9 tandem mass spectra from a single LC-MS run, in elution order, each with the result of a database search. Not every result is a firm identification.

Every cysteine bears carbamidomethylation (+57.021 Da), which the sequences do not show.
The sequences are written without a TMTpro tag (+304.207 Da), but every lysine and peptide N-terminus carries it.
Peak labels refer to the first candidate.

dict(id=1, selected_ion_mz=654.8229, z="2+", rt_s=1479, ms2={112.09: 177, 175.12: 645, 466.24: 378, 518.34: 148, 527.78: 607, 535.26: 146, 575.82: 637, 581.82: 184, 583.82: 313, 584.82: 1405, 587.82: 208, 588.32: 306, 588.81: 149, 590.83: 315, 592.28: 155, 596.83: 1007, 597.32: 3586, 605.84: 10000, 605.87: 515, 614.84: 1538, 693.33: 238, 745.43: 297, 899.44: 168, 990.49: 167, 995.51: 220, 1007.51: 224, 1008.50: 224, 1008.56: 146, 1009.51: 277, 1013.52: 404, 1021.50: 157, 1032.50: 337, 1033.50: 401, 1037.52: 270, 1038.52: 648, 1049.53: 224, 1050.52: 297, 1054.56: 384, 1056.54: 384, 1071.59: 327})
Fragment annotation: 605.84: p-H3PO4^2 | 175.12: y(1) | 466.24: y(4) | 745.43: b(5)-H3PO4 | 693.33: y(7)-H3PO4 | 112.09: Imm-R-NH3 | 990.49: b(6) | 592.28: y(6)-H3PO4 | 518.34: b(2) | 535.26: y(5)-H3PO4
Assignment: GRTGS[Phospho]FGSR, probability 95%
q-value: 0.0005; Source protein: Uncharacterized protein (PF3D7_0210900, O96191); Neutral mass: 1307.631 Da; Order not shown by the fragments: G1-R2, T3-S5, G7-S8

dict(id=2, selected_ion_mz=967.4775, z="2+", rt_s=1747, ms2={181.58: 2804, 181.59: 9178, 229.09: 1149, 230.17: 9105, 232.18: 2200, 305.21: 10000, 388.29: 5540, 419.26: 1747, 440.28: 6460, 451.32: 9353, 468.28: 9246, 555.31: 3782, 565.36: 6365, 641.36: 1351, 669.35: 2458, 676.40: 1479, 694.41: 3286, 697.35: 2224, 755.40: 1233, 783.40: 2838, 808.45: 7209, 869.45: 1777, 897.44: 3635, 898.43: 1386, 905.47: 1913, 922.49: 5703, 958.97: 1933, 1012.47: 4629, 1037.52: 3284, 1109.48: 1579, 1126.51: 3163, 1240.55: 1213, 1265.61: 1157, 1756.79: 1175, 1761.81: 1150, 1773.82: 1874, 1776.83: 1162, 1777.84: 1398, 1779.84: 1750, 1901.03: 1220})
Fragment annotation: 305.21: cleaved tag | 451.32: y(1) | 808.45: y(4) | 922.49: y(5) | 1012.47: b(6) | 694.41: y(3) | 1126.51: b(7) | 669.35: a(3) | 697.35: b(3) | 958.97: p-NH3^2 | 905.47: y(5)-NH3 | 419.26: b(1) | 1109.48: b(7)-NH3 | 676.40: y(3)-H2O | 898.43: b(5) | 1240.55: b(8)
Assignment: NYDNSNNNNEK, probability 90%; or NYDNSNNNENK, probability 5%
These differ by one swap of neighbours.
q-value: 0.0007; Source protein: Clathrin light chain (PF3D7_1435500, Q8ILA9); Neutral mass: 1932.940 Da; Order not shown by the fragments: Y2-D3, N4-S5, N9-E10

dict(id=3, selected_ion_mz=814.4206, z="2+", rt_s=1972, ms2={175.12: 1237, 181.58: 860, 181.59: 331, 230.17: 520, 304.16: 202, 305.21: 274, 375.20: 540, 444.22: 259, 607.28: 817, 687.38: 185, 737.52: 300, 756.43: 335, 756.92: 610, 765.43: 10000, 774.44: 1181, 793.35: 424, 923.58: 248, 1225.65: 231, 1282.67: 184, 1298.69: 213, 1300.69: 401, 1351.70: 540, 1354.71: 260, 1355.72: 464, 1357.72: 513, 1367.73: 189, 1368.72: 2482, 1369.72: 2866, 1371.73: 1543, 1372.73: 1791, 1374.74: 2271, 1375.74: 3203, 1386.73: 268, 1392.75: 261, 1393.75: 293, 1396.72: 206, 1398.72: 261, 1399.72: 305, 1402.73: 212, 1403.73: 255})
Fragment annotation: 765.43: p-H3PO4^2 | 175.12: y(1) | 607.28: y(5)-H3PO4 | 375.20: y(3) | 793.35: y(7)-H3PO4 | 737.52: b(1) | 305.21: cleaved tag | 444.22: y(4)-H3PO4 | 923.58: b(3) | 304.16: y(2)
Assignment: KGEYS[Phospho]AER, probability 99%
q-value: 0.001; Source protein: RNA-binding protein, putative (PF3D7_1004400, Q8IJZ3); Neutral mass: 1626.827 Da; Order not shown by the fragments: G2-E3, Y4-S5

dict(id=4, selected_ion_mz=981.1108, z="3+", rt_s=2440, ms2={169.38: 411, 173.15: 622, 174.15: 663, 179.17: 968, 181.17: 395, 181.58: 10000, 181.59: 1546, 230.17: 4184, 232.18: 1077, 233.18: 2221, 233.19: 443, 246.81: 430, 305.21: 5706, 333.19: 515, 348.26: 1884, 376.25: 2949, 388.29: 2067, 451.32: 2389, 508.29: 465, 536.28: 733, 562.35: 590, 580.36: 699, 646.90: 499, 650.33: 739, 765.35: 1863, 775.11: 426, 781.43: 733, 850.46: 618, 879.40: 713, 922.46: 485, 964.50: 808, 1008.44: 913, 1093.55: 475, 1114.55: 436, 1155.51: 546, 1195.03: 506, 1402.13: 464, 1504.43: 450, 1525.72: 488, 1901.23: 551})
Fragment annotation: 305.21: cleaved tag | 376.25: b(1) | 451.32: y(1) | 348.26: a(1) | 765.35: b(4) | 1008.44: b(6) | 964.50: y(6)-H3PO4 | 650.33: b(3) | 536.28: b(2) | 781.43: y(4) | 879.40: b(5) | 580.36: y(2) | 850.46: y(5)-H3PO4 | 562.35: y(2)-H2O | 1093.55: y(7)-H3PO4 | 508.29: a(2)
Assignment: ACNDNEEKT[Phospho]ENS[Phospho]SNEK, probability 90%; or ACNDNEEKT[Phospho]ENSS[Phospho]NEK, probability 10%
The fragments leave the site open.
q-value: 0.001; Source protein: Proteasome activator complex subunit 4, putative (PF3D7_0812100, Q8IAV6); Neutral mass: 2940.311 Da; Order not shown by the fragments: E7-S12, S13-N14

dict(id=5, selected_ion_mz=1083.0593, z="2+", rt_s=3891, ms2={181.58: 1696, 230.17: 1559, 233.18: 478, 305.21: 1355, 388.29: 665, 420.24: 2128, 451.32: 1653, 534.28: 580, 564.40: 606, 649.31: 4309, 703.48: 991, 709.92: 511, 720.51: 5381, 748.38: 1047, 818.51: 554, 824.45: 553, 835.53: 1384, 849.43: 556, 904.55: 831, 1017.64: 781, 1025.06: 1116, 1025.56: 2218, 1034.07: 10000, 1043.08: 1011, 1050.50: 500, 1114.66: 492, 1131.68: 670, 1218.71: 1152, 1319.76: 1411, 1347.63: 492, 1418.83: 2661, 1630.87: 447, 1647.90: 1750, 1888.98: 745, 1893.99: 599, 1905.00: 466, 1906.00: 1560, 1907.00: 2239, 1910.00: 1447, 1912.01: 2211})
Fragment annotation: 1034.07: p-H3PO4^2 | 720.51: y(3) | 649.31: b(3) | 1418.83: y(10)-H3PO4 | 420.24: b(1) | 1647.90: y(12)-H3PO4 | 451.32: y(1) | 1319.76: y(9)-H3PO4 | 835.53: y(4) | 305.21: cleaved tag | 1218.71: y(8)-H3PO4 | 748.38: b(4) | 703.48: y(3)-NH3 | 904.55: y(5)-H3PO4 | 1017.64: y(6)-H3PO4 | 1131.68: y(7)-H3PO4 | 564.40: y(2) | 534.28: b(2) | 849.43: b(5) | 818.51: y(4)-NH3 | 824.45: y(12)-H3PO4^2 | 709.92: y(10)-H3PO4^2 | 1050.50: b(7) | 1347.63: b(10)-H3PO4
Assignment: DNDVTSNLS[Phospho]DRLK, probability 99%
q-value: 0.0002; Source protein: Uncharacterized protein (PF3D7_0723400, Q8IBL9); Neutral mass: 2164.104 Da; Order not shown by the fragments: S6-N7, L8-S9

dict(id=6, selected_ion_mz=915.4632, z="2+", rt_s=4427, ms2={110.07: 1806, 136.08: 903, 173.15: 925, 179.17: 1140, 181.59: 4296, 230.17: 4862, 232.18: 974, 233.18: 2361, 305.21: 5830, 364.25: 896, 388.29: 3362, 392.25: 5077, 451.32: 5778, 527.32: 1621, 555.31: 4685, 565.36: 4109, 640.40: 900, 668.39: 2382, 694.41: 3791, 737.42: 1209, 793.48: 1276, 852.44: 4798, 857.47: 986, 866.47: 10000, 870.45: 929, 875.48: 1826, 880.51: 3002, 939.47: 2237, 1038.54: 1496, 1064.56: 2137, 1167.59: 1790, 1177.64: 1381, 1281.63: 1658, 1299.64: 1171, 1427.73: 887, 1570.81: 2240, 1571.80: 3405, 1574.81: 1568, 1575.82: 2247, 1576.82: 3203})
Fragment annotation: 866.47: p-H3PO4^2 | 305.21: cleaved tag | 451.32: y(1) | 392.25: b(1) | 852.44: b(5)-H3PO4 | 555.31: b(2) | 565.36: y(2) | 694.41: y(3) | 880.51: y(5) | 668.39: b(3) | 939.47: b(6)-H3PO4 | 1064.56: y(7)-H3PO4 | 1167.59: b(8)-H3PO4 | 1281.63: b(9)-H3PO4 | 527.32: a(2) | 1038.54: b(7)-H3PO4 | 1177.64: y(8)-H3PO4 | 793.48: y(4) | 737.42: b(4)-H3PO4 | 136.08: Imm-Y | 640.40: a(3) | 364.25: a(1)
Assignment: SYIS[Phospho]DSVENK, probability 75%; or SYISDS[Phospho]VENK, probability 25%
The fragments leave the site open.
Source protein: Btz domain-containing protein (PF3D7_1415400, Q8ILU2); Neutral mass: 1828.912 Da

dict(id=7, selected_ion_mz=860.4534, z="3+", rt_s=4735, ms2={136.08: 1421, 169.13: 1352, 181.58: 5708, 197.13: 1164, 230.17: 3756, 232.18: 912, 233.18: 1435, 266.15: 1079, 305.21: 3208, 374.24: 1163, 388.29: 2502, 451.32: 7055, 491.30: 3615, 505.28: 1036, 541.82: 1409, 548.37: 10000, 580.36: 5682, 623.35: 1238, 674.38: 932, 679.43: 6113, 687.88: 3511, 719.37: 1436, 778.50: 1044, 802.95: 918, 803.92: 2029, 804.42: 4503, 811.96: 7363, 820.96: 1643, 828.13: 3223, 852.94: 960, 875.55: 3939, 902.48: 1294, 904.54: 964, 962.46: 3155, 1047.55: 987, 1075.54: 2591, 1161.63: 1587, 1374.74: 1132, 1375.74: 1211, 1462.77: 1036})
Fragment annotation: 451.32: y(1) | 679.43: y(3) | 580.36: y(2) | 875.55: y(5) | 491.30: b(3)^2 | 687.88: b(6)^2 | 305.21: cleaved tag | 803.92: b(8)-H3PO4^2 | 136.08: Imm-Y | 541.82: b(4)^2 | 623.35: b(5)^2 | 1375.74: b(6) M+1 | 1374.74: b(6) | 778.50: y(4)
Assignment: KEDTYEYS[Phospho]PVVEK, probability 98%
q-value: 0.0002; Source protein: Uncharacterized protein (PF3D7_0813100, Q8IAW6); Neutral mass: 2578.338 Da; Order not shown by the fragments: K1-D3, Y7-S8

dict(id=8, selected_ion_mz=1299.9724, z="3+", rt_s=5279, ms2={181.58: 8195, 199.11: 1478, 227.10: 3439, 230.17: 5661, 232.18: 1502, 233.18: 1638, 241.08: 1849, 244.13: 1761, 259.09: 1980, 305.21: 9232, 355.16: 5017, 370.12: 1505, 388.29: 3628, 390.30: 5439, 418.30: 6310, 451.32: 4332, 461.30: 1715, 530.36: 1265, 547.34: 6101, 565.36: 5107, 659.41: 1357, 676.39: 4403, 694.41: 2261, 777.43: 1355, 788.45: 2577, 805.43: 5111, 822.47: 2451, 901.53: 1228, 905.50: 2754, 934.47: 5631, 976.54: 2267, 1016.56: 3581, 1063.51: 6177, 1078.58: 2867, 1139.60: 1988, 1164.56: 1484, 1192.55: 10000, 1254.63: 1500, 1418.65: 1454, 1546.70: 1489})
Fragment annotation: 1192.55: b(7) | 305.21: cleaved tag | 418.30: b(1) | 1063.51: b(6) | 547.34: b(2) | 934.47: b(5) | 390.30: a(1) | 805.43: b(4) | 565.36: y(2) | 355.16: int(PEQ) | 676.39: b(3) | 451.32: y(1) | 1016.56: int(PKEEID) | 227.10: int(EP) | 905.50: y(5)-H3PO4 | 788.45: int(PKEE) | 822.47: y(4) | 976.54: y(6)-H3PO4 | 694.41: y(3) | 1139.60: y(7)-H3PO4 | 259.09: int(EE) | 241.08: int(EE-H2O) | 1254.63: y(8)-H3PO4 | 1546.70: b(10) | 1164.56: a(7) | 199.11: int(EP-CO) | 1418.65: b(9) | 659.41: int(PKE) | 777.43: a(4) | 530.36: int(PK) | 901.53: int(PKEEI)
Assignment: IEEEEEEPEQVPKEEIDYAT[Phospho]QENK, probability 99%
Source protein: Glideosome-associated protein 45 (GAP45, Q8I5I8); Neutral mass: 3896.895 Da; Order not shown by the fragments: P8-E9, V11-T20

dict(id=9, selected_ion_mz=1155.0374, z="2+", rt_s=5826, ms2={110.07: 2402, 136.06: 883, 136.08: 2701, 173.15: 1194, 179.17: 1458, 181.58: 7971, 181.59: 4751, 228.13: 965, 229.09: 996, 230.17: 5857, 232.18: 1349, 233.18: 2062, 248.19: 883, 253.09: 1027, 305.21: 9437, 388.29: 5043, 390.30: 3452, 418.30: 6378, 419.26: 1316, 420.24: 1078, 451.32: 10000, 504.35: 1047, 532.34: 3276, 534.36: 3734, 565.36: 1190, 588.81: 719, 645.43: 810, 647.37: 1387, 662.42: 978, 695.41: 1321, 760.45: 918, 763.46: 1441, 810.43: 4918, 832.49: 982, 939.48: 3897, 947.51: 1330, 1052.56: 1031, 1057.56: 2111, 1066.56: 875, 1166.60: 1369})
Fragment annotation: 451.32: y(1) | 305.21: cleaved tag | 418.30: b(1) | 810.43: b(4) | 939.48: b(5) | 534.36: y(2)-H3PO4 | 390.30: a(1) | 532.34: b(2) | 136.08: Imm-Y | 763.46: y(4)-H3PO4 | 1166.60: b(7) | 695.41: b(3) | 504.35: a(2) | 1052.56: b(6) | 662.42: y(3)-H3PO4 | 228.13: int(LN)
Assignment: INYDELNDS[Phospho]TQT[Phospho]K, probability 98%
Source protein: Sox C-terminal domain-containing protein (PF3D7_1138000, Q8IHY4); Neutral mass: 2308.060 Da; Order not shown by the fragments: D8-T12

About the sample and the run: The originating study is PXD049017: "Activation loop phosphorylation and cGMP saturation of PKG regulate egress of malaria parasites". This sample is of Plasmodium falciparum 3D7 origin. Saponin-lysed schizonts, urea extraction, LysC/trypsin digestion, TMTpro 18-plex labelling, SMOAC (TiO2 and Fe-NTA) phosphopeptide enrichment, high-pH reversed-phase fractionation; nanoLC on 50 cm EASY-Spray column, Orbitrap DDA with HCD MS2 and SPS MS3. Sample conditions: strain: 3D7; material: schizonts; treatment: compound 2 for 2 h then washout for 15 min; extract: phosphopeptides (SMOAC TiO2 and Fe-NTA), high pH reversed-phase fraction; tmt mix: PKG-GFP control, pkg T695A and pkg T695E lines (rapamycin treated), 3 biological x 2 technical replicates; fraction: 4. Protein digestion was performed with trypsin. Acquired on Orbitrap Eclipse with HCD.